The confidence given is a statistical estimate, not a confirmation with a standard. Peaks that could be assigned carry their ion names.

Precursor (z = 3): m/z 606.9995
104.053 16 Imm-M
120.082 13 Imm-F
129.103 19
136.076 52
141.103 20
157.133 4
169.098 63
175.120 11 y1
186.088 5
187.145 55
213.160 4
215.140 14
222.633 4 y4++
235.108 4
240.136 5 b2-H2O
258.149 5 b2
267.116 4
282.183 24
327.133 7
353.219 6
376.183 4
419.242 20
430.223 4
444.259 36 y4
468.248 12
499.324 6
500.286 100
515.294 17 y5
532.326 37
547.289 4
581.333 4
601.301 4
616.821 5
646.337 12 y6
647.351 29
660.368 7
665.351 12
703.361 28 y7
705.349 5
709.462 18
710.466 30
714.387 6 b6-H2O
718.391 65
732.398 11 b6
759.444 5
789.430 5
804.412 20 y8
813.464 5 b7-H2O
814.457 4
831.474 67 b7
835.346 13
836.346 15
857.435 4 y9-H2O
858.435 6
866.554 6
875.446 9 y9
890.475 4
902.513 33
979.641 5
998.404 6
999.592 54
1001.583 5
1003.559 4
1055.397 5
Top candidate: EKFDLVVLATGMAPATR
Probability correct: 98%
Other contenders: none in contention
Calculated monoisotopic mass: 1817.9710 Da; Precursor error: +3.1 ppm; Matched intensity: 25%; Bond coverage: 10 of 16; Source protein: Quinone-modifying oxidoreductase subunit QmoA (SAMN02745219_03059, A0A1M6L541); Location: 341-357; Order not shown by the fragments: E1-K2, F3-V6, P14-T16
Likely co-fragmented peptide: TLPAIADIPFR, charge 2, m/z 607.35; its peaks: b2 215.140 | y3 419.242 | y4 532.326 | y5 647.351 | y6 718.391 | y8 902.513

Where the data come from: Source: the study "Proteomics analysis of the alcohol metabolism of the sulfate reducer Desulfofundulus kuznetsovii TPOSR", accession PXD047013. Origin (species): Desulfofundulus sp. TPOSR. Sample conditions: strain: TPOSR (DSM 110707); genome: GCF_011393055.1; material: cells; treatment: lactate (20 mM) as electron donor; time: mid-exponential phase. The enzyme used for digestion was trypsin. Instrument and fragmentation method: Orbitrap Exploris 480, HCD.